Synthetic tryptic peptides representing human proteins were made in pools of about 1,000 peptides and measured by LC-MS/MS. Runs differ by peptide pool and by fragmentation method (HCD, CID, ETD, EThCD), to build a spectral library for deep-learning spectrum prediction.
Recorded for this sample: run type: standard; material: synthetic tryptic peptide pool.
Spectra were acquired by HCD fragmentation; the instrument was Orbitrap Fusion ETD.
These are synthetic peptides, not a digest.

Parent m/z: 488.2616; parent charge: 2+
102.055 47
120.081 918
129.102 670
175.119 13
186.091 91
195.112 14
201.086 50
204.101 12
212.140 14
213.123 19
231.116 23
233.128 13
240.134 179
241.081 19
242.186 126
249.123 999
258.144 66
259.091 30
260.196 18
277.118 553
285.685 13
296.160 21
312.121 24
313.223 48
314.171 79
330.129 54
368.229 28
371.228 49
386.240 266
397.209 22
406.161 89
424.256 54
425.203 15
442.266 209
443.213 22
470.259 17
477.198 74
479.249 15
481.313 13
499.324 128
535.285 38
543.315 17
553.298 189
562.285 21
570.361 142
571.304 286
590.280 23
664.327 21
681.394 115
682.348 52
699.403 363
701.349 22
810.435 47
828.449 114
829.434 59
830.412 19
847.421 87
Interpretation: no confident match
Precursor neutral mass: 974.509 Da